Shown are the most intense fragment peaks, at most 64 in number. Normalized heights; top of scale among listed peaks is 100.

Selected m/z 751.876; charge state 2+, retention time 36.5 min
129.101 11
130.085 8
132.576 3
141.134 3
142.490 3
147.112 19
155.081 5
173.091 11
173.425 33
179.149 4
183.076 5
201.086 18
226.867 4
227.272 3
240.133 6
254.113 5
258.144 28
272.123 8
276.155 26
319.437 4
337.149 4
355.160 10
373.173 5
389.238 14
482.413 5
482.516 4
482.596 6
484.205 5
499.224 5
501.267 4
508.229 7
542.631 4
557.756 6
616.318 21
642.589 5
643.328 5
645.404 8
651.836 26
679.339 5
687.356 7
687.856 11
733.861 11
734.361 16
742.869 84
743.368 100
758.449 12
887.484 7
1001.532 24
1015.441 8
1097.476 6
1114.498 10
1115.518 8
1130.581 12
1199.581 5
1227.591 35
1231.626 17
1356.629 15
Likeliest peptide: EAATENENRVIEK
Match confidence: 98%
Also possible: none found
Formula: C61H103N19O25; Share of listed intensity explained: 80%; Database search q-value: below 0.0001
Fragment assignments:
129.101 11 y1-H2O
130.085 8 y1-NH3
132.576 3 ?
141.134 3 ?
142.490 3 ?
147.112 19 y1
155.081 5 ?
173.091 11 a2
173.425 33 ?
179.149 4 ?
183.076 5 b2-H2O
201.086 18 b2
226.867 4 ?
227.272 3 ?
240.133 6 ?
254.113 5 b3-H2O
258.144 28 y2-H2O
272.123 8 b3
276.155 26 y2
319.437 4 ?
337.149 4 ?
355.160 10 b4-H2O
373.173 5 b4
389.238 14 y3
482.413 5 ?
482.516 4 ?
482.596 6 ?
484.205 5 b5-H2O
499.224 5 b9-H2O++
501.267 4 y8++
508.229 7 b9++
542.631 4 ?
557.756 6 b10++
616.318 21 y10++
642.589 5 ?
643.328 5 y11-NH3++
645.404 8 ?
651.836 26 y11++
679.339 5 ?
687.356 7 y12++
687.856 11 y12++ isotope
733.861 11 ?
734.361 16 ?
742.869 84 parent-H2O++
743.368 100 parent-NH3++
758.449 12 y6
887.484 7 y7
1001.532 24 y8
1015.441 8 b9
1097.476 6 b10-NH3
1114.498 10 b10
1115.518 8 ?
1130.581 12 y9
1199.581 5 ?
1227.591 35 b11
1231.626 17 y10
1356.629 15 b12

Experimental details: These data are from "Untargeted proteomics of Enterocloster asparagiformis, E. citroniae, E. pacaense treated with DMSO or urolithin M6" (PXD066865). Conditions of this sample: material: cell lysate; treatment: vehicle (DMSO); time: 4 h. Proteolysis was carried out with trypsin. The spectra were recorded on Orbitrap Fusion.